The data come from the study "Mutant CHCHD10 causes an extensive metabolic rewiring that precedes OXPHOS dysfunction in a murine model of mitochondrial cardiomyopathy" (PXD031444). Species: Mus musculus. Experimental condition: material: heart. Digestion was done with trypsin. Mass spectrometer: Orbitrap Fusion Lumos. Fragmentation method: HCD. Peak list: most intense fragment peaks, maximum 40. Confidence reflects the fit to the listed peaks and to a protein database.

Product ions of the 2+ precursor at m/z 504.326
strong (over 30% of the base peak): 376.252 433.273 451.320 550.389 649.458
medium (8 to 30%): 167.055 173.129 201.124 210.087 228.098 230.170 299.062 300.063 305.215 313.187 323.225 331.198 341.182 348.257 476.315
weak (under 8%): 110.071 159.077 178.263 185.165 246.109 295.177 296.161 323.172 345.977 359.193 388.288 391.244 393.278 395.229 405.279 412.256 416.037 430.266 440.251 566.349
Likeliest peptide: GTSLVVK[+304.2071]
Confidence in the match: firm
Calculated monoisotopic mass: 1006.6347 Da
Intensity explained: 51%
Cleavages seen: 5 of 6
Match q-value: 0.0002
Peaks accounted for: [(451.320, "y1"), (550.389, "y2"), (649.458, "y3"), (159.077, "b2"), (246.109, "b3"), (359.193, "b4"), (228.098, "b3-H2O"), (341.182, "b4-H2O"), (440.251, "b5-H2O"), (331.198, "a4"), (173.129, "internal-SL-CO"), (201.124, "internal-SL"), (305.215, "tag ion")]